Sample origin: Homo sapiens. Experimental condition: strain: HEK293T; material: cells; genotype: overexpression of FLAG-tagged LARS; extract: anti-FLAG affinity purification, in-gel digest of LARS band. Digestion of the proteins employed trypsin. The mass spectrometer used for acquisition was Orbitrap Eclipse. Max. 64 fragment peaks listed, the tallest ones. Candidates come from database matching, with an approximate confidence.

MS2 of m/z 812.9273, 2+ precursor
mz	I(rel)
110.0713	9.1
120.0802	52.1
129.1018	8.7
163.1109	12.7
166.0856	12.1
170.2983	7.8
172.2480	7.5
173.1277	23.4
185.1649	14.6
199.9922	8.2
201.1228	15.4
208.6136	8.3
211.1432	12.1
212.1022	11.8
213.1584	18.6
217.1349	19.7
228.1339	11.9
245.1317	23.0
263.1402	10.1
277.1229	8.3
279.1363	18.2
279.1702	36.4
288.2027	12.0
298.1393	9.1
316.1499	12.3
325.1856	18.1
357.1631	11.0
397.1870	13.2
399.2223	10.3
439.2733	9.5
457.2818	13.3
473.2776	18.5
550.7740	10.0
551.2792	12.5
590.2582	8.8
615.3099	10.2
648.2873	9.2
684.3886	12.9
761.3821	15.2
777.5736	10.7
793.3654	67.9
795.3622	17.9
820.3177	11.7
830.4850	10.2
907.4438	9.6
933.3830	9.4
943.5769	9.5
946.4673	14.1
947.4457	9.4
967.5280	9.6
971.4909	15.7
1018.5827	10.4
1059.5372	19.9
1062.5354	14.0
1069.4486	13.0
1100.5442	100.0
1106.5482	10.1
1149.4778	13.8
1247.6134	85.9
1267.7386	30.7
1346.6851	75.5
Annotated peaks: {"120.0802": "imm(F)", "166.0856": "y1+", "211.1432": "b2-NH3+", "279.1702": "y2+", "298.1393": "internal DVT-H2O", "316.1499": "internal DVT", "550.7740": "b10++", "551.2792": "b10++ isotope", "615.3099": "b11-H2O++", "684.3886": "b6+", "971.4909": "b9+", "1100.5442": "b10+", "1247.6134": "b11+", "1346.6851": "b12+"}
Sequence: KVLEDVTGEEFVLF - 90%
Modified residues: none
Molecular formula: C76H117N15O24
Monoisotopic mass: 1623.8396 Da
Precursor mass error: +0.3 ppm
Share of listed intensity explained: 41%
Backbone bonds with an ion: 6 of 13
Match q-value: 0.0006
From protein: Apoptosis inhibitor 5 (API5, Q9BZZ5)
Position in protein: 181-194
Organism: Homo sapiens
Precursor neutral mass: 1623.840 Da
Residues the ladder does not order: K1-V6, T7-E9